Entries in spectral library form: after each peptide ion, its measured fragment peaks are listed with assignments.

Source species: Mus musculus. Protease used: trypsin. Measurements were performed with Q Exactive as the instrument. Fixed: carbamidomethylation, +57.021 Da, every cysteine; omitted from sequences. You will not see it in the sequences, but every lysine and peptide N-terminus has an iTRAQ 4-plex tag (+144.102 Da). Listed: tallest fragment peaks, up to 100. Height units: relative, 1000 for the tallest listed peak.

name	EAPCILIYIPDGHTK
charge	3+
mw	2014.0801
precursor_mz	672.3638
m/z	rel_int	annotation
101.071	84
110.071	310	Imm-H
112.076	89
120.081	217
130.065	236
133.043	60	Imm-C(cam)
136.076	514	Imm-Y
145.108	538	intact tag
159.092	269
175.108	107
175.119	159
197.128	59
215.139	116
226.118	64
230.198	134
232.129	116
238.155	100
244.177	60
246.156	76	a1
256.144	66
258.193	201
274.151	88	b1
284.139	91
284.160	374
291.214	723	y1
302.172	73
303.120	68
308.172	191
329.145	86
345.189	121	b2
347.154	73
348.236	151
358.182	86
359.205	115
371.175	82	int. PCI
374.251	62	y2-H2O
391.161	60
392.262	345	y2
399.714	190	y6^2+
418.224	80
438.283	1000
449.283	222
458.273	200
472.290	132
484.256	68	int. PCIL
487.246	100
500.250	117
511.263	112
529.311	253
548.353	147
550.259	74
553.311	170
568.333	68	y4-H2O
571.320	72
578.256	143
584.285	198
586.348	348	y4
599.315	167
602.273	421	b4
624.341	80
630.301	68
642.393	98
649.322	104
650.313	101
666.396	169
677.324	128
687.364	145	a5
698.327	500
699.409	80
701.368	112	y5
715.356	737	b5
735.419	121
765.465	65
780.415	127	y6-H2O
798.423	636	y6
800.444	63	a6
806.453	250
810.449	81
813.377	87
813.461	107
824.366	172
826.438	63
828.441	697	b6
831.486	253
842.380	74
856.405	73
874.416	94
884.405	149
884.497	111
900.515	64
901.520	96
905.435	238
919.546	63
925.493	95
933.536	71
941.523	282	b7
953.427	112
987.499	73
1085.520	152
1198.603	191
Probability: 99%

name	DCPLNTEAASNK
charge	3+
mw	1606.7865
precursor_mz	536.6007
m/z	rel_int	annotation
101.071	104
102.055	136	Imm-E
110.071	134
133.043	295	Imm-C(cam)
136.076	250
145.108	357	intact tag
147.065	77
149.045	270
162.022	317
163.118	102
175.119	250
179.048	895
185.092	64
188.150	175
198.087	138
216.098	61
216.146	193
218.162	78
221.084	92
223.063	63
228.182	137
231.097	73
246.157	117
260.136	249	b1
279.134	187
281.051	916
291.215	1000	y1
292.132	146
299.061	681
301.659	81
315.656	63
317.675	63
326.965	79
341.018	119
344.975	116
347.186	141
348.190	272
359.028	95
373.221	91
378.247	214
388.232	112	y2-NH3
392.172	68	a2
404.299	80
405.228	107
405.258	231	y2
414.195	222
415.036	517
417.733	66
419.263	153
420.167	559	b2
423.199	132
446.257	76
447.259	430
463.225	58
478.717	147
479.212	75
482.308	174
492.290	599	y3
499.751	217
503.259	61
504.277	258
504.742	124
509.288	59
513.749	178
516.326	178
517.218	129	b3
518.297	268
519.278	59
524.308	63
559.269	86
563.327	414	y4
581.283	328
586.277	61
590.272	118
595.281	253
602.308	124	a4
603.360	59
603.794	234
617.296	69
630.304	555	b4
634.365	374	y5
645.313	124
651.333	95
659.310	265
668.358	59
693.342	70
700.412	187
744.347	350	b5
757.365	69
763.404	87	y6
777.409	65
827.384	166	b6-H2O
845.390	72	b6
863.445	77
927.468	140
974.436	64	b7
1145.519	85
1161.557	100
1173.509	71
1189.558	65
Probability: 99%

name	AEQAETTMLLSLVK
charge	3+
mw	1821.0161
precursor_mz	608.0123
m/z	rel_int	annotation
102.055	46	Imm-E
104.053	234	Imm-M
110.071	54
120.081	483
136.076	98
145.108	101	intact tag
155.081	157
158.092	32
159.092	130
167.081	51
167.093	44
173.128	97	int. LS-CO
175.119	122
182.080	32
183.149	83
185.092	72
199.180	52	int. LL-CO
201.123	121	int. LS
211.144	69
212.643	74
216.145	33	b1
217.137	72
225.639	38
226.641	578
227.175	32	int. LL
228.182	44
262.151	39
274.155	63
287.171	72
289.211	33
291.215	1000	y1
296.196	89	int. LLS-H2O
300.174	215
301.200	39
302.150	111
312.192	48
314.207	39	int. LLS
337.167	66
345.190	114	b2
346.173	49
359.711	293
363.198	83
373.186	53
373.709	191
378.248	43
378.685	83
387.691	60
388.275	37
390.283	958	y2
406.206	47
407.196	36
415.212	62
420.204	357
428.712	33
429.209	473
438.215	39
439.229	43
447.725	54
452.274	190
465.279	62
473.248	223	b3
476.281	114
494.730	79
503.368	334	y3
544.285	430	b4
556.309	59
571.347	82
572.388	39	y4-H2O
573.336	560
580.307	72
588.398	53
590.400	894	y4
599.342	224
644.373	184
645.334	51	a5
671.326	32
673.327	490	b5
685.475	51	y5-H2O
703.484	371	y5
718.418	70
746.413	225
755.322	32
756.367	315	b6-H2O
774.376	172	b6
791.444	120
813.386	120
816.569	130	y6
831.393	104
839.402	316
848.464	261
857.412	765	b7-H2O
875.423	426	b7
877.452	144
945.516	505
962.437	45
988.452	322	b8-H2O
1006.462	192	b8
1060.456	34
1069.607	39
1119.548	76	b9
Probability: 99%